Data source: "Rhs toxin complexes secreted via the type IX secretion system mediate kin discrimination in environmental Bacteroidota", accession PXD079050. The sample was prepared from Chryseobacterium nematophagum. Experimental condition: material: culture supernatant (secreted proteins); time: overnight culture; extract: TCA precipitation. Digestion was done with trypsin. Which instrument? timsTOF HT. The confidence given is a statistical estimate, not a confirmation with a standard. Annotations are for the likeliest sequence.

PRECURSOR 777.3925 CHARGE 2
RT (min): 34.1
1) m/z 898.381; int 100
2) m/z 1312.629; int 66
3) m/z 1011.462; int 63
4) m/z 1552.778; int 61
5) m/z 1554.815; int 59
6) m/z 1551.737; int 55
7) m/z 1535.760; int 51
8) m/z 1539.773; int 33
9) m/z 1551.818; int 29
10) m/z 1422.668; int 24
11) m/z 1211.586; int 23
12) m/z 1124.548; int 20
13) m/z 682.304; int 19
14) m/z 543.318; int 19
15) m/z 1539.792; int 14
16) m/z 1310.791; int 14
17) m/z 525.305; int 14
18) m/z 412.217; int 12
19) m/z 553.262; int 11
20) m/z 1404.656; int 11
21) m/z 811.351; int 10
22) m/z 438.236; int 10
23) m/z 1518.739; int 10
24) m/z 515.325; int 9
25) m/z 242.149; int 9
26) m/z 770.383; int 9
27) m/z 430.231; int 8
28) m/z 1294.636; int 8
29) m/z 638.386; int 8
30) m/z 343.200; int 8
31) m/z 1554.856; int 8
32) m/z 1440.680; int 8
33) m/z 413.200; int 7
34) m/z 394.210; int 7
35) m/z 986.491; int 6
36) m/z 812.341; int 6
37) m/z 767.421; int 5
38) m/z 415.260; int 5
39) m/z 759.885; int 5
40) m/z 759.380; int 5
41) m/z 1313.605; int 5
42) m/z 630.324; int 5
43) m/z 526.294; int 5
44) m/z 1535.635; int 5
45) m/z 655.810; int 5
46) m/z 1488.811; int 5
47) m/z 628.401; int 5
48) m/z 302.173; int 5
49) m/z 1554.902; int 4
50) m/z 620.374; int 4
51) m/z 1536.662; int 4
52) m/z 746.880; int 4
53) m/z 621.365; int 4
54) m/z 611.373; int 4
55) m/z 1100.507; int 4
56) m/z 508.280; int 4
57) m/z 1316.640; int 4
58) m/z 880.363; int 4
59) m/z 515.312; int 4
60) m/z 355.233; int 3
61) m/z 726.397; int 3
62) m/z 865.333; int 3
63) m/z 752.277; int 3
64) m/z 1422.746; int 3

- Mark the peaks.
  - 438.236: y3 +YQK
- 553.262: y4 +D
- 682.304: y5 +E
- 811.351: y6 +E
- 898.381: y7 +S
- 1011.462: y8 +I
- 1124.548: y9 +L
- 1211.586: y10 +S
- 1312.629: y11 +T
- 1440.680: y12 +Q
- 242.149: b2 +LQ
- 343.200: b3 +T
- 430.231: b4 +S
- 543.318: b5 +L
- 880.363: y7-H2O
- 1422.668: y12-H2O
- 412.217: b4-H2O
- 413.200: b4-NH3
- 525.305: b5-H2O
- 526.294: b5-NH3
- 638.386: b6-H2O
- 726.397: b7-NH3
- 302.173: TSL internal

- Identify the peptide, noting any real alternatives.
  * LQTSLISEEDYQK - 0.99

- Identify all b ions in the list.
  b2, b3, b4 and b5.

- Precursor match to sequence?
  Since the calculated m/z is 777.3883, the error works out to +5.4 ppm.